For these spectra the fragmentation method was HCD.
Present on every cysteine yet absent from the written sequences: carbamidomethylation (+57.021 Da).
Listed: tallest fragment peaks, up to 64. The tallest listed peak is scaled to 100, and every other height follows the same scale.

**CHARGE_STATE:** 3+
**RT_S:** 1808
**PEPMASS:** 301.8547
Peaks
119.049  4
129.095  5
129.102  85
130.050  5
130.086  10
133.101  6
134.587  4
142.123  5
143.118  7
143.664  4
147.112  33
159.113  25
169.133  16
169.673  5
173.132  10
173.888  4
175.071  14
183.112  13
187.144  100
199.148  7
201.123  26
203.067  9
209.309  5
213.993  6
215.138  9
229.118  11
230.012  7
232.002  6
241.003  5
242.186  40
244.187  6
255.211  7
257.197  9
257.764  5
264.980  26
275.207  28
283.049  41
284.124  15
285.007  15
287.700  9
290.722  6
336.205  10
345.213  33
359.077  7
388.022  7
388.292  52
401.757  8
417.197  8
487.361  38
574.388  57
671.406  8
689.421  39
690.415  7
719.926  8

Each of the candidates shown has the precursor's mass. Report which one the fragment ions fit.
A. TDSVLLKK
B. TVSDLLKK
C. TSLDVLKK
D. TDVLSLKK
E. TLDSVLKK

Chosen: E (TLDSVLKK).

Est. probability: 99%
Peak labels: {"y1-H2O": 129.102, "y1-NH3": 130.086, "y1": 147.112, "internal-DS-CO": 175.071, "a2": 187.144, "internal-LD-CO": 201.123, "internal-DS": 203.067, "b2": 215.138, "internal-LD": 229.118, "internal-LK": 242.186, "y4++": 244.187, "y2-H2O": 257.197, "y2": 275.207, "y5++": 287.700, "y6-H2O++": 336.205, "y6++": 345.213, "y3": 388.292, "y7++": 401.757, "b4": 417.197, "y4": 487.361, "y5": 574.388, "y6-H2O": 671.406, "y6": 689.421}